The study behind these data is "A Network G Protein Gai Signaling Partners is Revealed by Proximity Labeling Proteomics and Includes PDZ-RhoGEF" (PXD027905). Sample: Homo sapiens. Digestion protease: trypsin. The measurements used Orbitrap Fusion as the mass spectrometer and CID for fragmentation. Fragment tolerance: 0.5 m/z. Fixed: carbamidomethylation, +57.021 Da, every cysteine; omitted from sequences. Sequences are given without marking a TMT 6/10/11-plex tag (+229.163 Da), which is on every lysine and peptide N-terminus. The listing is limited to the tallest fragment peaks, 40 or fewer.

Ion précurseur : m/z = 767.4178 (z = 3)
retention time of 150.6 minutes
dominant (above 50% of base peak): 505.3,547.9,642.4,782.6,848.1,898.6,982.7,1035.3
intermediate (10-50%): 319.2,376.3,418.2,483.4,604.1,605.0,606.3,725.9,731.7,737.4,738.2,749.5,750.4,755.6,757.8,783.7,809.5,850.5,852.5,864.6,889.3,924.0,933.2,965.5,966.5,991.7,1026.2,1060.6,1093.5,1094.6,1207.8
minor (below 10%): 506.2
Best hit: DPSLPLLELQDIMTSVSGR
Probability: 99%
Matched intensity: 76% | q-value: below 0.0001 | Taxon: Homo sapiens | Observed mass: 2299.232 Da | Stretches of unproven order: D1-L4, P5-L6, L7-E8, G18-R19
Fragment matches:
- y3, 319.2
- y4, 418.2
- y9++, 483.4
- y5, 505.3
- y5 isotope, 506.2
- y11++ or b9++, 604.1
- y6, 606.3
- b4, 642.4
- b11++, 725.9
- y7, 737.4
- y7 isotope, 738.2
- b12++, 782.6
- b13++, 848.1
- y8, 850.5
- b6, 852.5
- b14++, 898.6
- b15-H2O++, 933.2
- y9 or b7, 965.5
- b16-H2O++, 982.7
- b16++, 991.7
- b17-H2O++, 1026.2
- b17++, 1035.3
- y10, 1093.5
- b8, 1094.6
- b9, 1207.8